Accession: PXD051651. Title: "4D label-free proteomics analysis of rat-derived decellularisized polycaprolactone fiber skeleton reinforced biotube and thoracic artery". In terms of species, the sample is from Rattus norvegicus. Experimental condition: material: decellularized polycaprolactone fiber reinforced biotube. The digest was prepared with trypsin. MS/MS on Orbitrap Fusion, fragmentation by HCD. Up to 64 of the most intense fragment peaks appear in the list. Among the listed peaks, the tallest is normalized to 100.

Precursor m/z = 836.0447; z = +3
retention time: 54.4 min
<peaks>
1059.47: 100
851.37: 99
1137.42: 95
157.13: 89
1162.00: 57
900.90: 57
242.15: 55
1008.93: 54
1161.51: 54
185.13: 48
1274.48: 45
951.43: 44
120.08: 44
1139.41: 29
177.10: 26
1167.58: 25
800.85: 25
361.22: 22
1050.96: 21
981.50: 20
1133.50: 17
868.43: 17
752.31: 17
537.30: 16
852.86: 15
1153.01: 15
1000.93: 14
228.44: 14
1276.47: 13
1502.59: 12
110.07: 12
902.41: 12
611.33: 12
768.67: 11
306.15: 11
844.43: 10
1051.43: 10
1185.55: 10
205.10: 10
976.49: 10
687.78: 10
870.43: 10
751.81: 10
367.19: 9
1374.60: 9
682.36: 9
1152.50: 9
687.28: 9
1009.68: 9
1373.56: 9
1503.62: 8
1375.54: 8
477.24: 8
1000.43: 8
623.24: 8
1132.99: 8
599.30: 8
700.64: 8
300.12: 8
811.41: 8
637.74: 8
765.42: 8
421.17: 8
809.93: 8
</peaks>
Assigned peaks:
  623.24 y4
  1137.42 y8
  1274.48 y9 +H
  637.74 y9²⁺
  1373.56 y10 +V
  687.28 y10²⁺
  800.85 y12²⁺ +VQ
  851.37 y13²⁺ +T
  900.90 y14²⁺ +V
  951.43 y15²⁺ +T
  1008.93 y16²⁺ +D
  1059.47 y17²⁺ +T
  1132.99 y18²⁺ +F
  1161.51 y19²⁺ +G
  185.13 b2 +AL
  242.15 b3 +G
  1000.43 y16-NH3²⁺
  1050.96 y17-NH3²⁺
  1152.50 y19-H2O²⁺
  1153.01 y19-NH3²⁺
  157.13 a2
  177.10 int GF-CO
  205.10 int GF
  306.15 int GFT
  110.07 immonium H
  120.08 immonium F
  687.78 y10²⁺ iso1
  1133.50 y18²⁺ iso1
Candidates:
1) ALGFTDTVTVQVHPQC(+57.02)EC(+57.02)QC(+57.02)R: 99%
Modified residues: carbamidomethylation on C16, carbamidomethylation on C18 and carbamidomethylation on C20; Molecular formula: C103H164N32O35S3; Monoisotopic mass: 2505.1199 Da; Protein: Integrin beta (Itgb2, A0A9K3Y824); Position in protein: 430-450; Order not shown by the fragments: A1-L2, V10-Q11, P14-E17, C18-R21